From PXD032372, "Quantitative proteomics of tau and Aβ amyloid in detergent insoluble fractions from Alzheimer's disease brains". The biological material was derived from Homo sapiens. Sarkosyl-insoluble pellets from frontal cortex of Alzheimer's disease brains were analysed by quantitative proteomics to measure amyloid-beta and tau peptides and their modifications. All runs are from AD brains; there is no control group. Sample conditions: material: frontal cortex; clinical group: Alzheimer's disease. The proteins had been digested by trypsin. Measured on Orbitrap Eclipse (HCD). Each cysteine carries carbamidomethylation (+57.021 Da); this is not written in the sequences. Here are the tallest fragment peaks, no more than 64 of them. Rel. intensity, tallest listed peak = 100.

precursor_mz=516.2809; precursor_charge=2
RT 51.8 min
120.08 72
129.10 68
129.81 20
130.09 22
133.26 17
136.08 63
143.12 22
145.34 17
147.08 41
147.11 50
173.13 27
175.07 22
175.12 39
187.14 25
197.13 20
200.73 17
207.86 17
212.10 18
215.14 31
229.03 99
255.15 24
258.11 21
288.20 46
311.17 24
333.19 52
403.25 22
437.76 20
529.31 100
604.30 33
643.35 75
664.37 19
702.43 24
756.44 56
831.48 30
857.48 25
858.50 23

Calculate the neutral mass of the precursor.
1030.547 Da, where the mass equals 2 times (m/z − 1.00728).

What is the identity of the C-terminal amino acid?
Lysine, K.

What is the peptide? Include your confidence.
1) SSTLNPVWK, probability 99%

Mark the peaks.
147.11 y1, 333.19 y2, 529.31 y4, 643.35 y5, 756.44 y6, 857.48 y7, 175.07 b2, 129.10 y1-H2O, 130.09 y1-NH3, 258.11 b3-H2O, 147.08 a2, 311.17 internal NPV

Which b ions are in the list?
b2.

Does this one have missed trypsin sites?
There are none.

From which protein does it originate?
BAI1-associated protein 3 (BAIAP3, O94812), residues 266 to 274.